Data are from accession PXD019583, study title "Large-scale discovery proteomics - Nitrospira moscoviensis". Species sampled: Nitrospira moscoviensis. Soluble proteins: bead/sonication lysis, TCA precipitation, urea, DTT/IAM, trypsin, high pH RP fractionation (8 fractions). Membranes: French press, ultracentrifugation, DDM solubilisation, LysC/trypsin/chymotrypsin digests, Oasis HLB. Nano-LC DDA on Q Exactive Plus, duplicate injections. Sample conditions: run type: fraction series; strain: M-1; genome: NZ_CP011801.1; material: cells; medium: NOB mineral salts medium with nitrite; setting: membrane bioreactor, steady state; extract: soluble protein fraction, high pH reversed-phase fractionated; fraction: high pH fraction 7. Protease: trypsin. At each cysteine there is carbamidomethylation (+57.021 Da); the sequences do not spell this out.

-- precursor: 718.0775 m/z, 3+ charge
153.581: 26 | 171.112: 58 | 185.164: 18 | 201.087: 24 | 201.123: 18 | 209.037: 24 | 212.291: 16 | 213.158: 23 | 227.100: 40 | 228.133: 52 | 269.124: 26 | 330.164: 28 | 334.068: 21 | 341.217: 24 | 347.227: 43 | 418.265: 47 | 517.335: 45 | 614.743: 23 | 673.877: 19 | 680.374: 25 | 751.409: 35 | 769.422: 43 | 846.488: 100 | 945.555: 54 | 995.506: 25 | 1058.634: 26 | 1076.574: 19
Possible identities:
- AVGIAAGASAPEVLVTEVVASLK (0.99)
Modifications: none
Calculated monoisotopic mass: 2151.2151 Da
Intensity explained: 80%
Cleavages seen: 11 of 22
Protein match: 4-hydroxy-3-methylbut-2-enyl diphosphate reductase (ispH, A0A0K2G964)
Species: Nitrospira moscoviensis
Observed mass: 2151.211 Da
Order not shown by the fragments: A1-V2, A5-A10, P11-E12, T16-V18, S21-K23
Matched peaks: 347.23: y3, 418.27: y4, 517.34: y5, 846.49: y8, 945.56: y9, 1058.63: y10, 171.11: b2, 228.13: b3, 341.22: b4, 769.42: b10, 995.51: b12, 201.12: y4-NH3^2, 680.37: b9-H2O, 751.41: b10-H2O, 1076.57: b13-H2O, 185.16: internal-VL-CO, 213.16: internal-VL, 227.10: internal-PE, 330.16: internal-VTE